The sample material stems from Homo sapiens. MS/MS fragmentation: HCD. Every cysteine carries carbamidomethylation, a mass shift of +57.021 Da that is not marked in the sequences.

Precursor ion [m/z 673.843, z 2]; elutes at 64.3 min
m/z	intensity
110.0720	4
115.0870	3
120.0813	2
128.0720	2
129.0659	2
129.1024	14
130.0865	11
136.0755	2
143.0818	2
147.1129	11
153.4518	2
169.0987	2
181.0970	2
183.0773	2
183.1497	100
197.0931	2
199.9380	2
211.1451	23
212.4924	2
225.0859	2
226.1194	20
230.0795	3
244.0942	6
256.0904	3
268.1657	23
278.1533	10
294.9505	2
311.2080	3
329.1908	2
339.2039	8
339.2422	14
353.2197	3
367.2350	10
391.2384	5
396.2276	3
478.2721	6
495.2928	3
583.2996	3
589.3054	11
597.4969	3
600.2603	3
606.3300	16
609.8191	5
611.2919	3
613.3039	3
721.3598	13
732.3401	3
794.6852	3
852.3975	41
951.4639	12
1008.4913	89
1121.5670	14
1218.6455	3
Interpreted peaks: PI-CO internal at 183.1497, y_9 at 1008.4913, y_7 at 852.3975, PI internal at 211.1451, PIG internal at 268.1657, b_3 at 226.1194, y_5 at 606.3300, y_1-H2O at 129.1024, y_10 at 1121.5670, y_6 at 721.3598, y_8 at 951.4639, y_5-NH3 at 589.3054, y_1 at 147.1129, y_1-NH3 at 130.0865, PIGV internal at 367.2350, y_2 at 278.1533, b_4 at 339.2039, y_4 at 478.2721, DQ internal at 244.0942, y_3 at 391.2384, y_11++ at 609.8191, a_4 at 311.2080, b_5 at 396.2276, y_11 at 1218.6455, PIGVMD internal at 613.3039, b_6 at 495.2928, AP internal at 169.0987, b_2 at 129.0659
Matches:
- GAPIGVMDQSLMK	99%
Mods: none | Elemental formula: C57H99N15O18S2 | Calculated monoisotopic mass: 1345.6734 Da | Neutral mass: 1345.671 Da | Residues the ladder does not order: G1-A2